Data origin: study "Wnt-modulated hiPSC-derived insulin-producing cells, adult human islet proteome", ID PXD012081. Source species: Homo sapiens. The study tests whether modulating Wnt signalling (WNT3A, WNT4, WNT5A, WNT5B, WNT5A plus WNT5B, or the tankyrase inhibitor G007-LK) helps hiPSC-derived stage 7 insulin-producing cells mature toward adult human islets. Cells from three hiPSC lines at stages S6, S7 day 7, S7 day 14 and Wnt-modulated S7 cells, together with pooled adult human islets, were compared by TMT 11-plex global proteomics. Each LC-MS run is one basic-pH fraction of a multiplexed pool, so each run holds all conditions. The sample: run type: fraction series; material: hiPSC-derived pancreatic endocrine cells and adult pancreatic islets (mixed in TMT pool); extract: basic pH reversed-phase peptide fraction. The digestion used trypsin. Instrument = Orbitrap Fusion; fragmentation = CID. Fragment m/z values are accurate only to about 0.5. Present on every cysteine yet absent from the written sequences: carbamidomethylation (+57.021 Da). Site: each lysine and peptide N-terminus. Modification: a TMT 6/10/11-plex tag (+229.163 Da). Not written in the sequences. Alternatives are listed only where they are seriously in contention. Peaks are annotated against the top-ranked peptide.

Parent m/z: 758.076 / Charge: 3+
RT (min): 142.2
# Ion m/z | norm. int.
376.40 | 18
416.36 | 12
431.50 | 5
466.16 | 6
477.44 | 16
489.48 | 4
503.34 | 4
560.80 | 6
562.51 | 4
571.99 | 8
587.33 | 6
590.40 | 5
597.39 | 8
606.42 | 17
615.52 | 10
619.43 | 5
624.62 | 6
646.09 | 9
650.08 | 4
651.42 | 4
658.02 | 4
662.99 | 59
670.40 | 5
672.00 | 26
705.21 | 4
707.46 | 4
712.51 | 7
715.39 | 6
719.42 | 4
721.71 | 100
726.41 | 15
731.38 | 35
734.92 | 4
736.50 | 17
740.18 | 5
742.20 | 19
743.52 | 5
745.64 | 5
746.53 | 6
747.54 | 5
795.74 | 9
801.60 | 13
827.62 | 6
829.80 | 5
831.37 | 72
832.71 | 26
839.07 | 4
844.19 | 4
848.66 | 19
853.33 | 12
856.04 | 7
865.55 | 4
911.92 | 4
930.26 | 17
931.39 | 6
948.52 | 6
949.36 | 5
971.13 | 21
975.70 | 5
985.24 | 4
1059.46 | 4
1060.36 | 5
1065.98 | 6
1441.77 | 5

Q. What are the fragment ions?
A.
  721.71 b12++
  831.37 y5+
  662.99 b11-H2O++
  731.38 y12++
  672.00 b11++
  376.40 y1+
  606.42 b10-H2O++
  930.26 y6+
  416.36 y5++
  615.52 b10++
  571.99 b9++
  856.04 b15++
  931.39 y6+ 13C
  827.62 b14++
  619.43 y3+
  1441.77 b12+

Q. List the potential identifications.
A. {"HNLFAAGDSSIVPDGWK": "confident, 99%"}